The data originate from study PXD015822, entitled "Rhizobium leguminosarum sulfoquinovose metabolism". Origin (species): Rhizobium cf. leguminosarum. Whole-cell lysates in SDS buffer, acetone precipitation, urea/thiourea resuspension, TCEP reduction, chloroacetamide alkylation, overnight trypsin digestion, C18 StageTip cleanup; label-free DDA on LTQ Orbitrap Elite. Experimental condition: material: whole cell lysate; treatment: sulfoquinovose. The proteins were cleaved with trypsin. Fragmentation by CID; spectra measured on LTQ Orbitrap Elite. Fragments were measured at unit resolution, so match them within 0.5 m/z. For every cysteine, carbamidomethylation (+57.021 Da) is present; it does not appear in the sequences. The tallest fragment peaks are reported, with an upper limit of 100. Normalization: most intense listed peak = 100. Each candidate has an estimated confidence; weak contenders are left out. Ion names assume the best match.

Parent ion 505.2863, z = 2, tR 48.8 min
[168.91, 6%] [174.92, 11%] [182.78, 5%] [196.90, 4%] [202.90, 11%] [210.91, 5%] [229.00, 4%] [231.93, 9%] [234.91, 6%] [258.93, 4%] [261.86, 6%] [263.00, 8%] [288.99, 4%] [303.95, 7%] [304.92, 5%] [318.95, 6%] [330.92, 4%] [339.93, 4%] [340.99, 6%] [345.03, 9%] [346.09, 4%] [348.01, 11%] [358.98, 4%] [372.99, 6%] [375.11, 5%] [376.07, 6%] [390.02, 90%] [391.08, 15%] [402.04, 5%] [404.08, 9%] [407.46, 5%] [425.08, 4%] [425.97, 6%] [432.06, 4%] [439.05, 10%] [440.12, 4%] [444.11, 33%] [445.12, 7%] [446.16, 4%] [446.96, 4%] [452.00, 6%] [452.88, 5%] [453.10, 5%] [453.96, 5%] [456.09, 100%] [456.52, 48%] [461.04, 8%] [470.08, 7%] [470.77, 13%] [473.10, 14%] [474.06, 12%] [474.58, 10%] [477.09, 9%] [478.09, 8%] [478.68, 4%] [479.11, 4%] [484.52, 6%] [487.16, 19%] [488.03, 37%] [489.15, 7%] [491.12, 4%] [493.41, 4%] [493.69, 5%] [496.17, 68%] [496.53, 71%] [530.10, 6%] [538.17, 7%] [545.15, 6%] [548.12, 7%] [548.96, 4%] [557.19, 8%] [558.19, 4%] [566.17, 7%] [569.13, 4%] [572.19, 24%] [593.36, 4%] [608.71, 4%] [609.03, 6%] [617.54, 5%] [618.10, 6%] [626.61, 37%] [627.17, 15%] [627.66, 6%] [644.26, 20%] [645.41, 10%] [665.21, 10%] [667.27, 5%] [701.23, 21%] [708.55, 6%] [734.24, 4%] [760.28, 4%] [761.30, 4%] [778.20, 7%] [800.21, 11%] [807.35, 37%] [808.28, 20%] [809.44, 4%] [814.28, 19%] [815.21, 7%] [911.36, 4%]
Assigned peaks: 174.92 = y1 or a2, 202.90 = b2, 231.93 = y2, 345.03 = y3, 348.01 = b3-H2O, 404.08 = y7(2+), 444.11 = y4, 445.12 = y4 13C, 496.53 = prec-H2O(2+), 548.12 = b5-H2O, 557.19 = y5, 566.17 = b5, 627.17 = y6-NH3, 644.26 = y6, 645.41 = y6 13C, 665.21 = b6, 760.28 = b7-H2O, 778.20 = b7, 807.35 = y7, 808.28 = y7 13C
Candidates, best first:
1) TTYSIVLGR | 99%
Chemical formula: C45H76N12O14 | Monoisotopic mass: 1008.5604 Da | Mass error: -2.3 ppm | Backbone bonds with an ion: 6 of 8 | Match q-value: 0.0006 | Precursor neutral mass: 1008.558 Da | Order not fixed by the main ion series: G8-R9